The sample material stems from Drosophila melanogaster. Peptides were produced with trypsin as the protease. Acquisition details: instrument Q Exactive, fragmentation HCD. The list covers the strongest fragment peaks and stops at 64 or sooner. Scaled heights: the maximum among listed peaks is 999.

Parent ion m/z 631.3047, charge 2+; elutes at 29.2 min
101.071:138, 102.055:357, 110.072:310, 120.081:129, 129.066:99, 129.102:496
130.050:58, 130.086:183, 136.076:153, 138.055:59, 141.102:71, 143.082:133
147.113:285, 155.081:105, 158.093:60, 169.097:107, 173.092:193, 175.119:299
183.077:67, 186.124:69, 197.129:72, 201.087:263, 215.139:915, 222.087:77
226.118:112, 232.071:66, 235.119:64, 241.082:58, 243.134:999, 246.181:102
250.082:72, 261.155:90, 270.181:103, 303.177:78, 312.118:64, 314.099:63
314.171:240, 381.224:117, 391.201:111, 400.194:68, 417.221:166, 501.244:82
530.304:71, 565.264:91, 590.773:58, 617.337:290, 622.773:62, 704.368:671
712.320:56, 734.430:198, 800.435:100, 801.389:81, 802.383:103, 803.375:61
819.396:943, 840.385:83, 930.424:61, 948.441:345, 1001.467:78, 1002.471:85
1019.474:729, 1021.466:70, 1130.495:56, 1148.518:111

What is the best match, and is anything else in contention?
- LEAEN[Deamidated]SSLNQR, probability 99%

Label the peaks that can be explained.
| m/z | ion |
|---|---|
| 101.07 | imm. Q |
| 102.06 | imm. E |
| 158.09 | y1-NH3 |
| 173.09 | internal EA-CO |
| 175.12 | y1 |
| 183.08 | internal EA-H2O |
| 201.09 | internal EA |
| 215.14 | a2 |
| 243.13 | b2 |
| 303.18 | y2 |
| 314.17 | b3 |
| 400.19 | y3-NH3 |
| 417.22 | y3 |
| 530.30 | y4 |
| 617.34 | y5 |
| 704.37 | y6 |
| 801.39 | y7-H2O |
| 819.40 | y7 |
| 930.42 | y8-H2O |
| 948.44 | y8 |
| 1001.47 | y9-H2O |
| 1002.47 | y9-H2O+i |
| 1019.47 | y9 |
| 1148.52 | y10 |

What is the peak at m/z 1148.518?
It is y10 at m/z 1148.518: the last 10 residues (EAENSSLNQR), charge 1+.

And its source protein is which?
Splicing factor Cactin (cactin, Q9VR99), residues 357 to 367; the same sequence is also encoded elsewhere (other genes: 2).

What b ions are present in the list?
b2 and b3.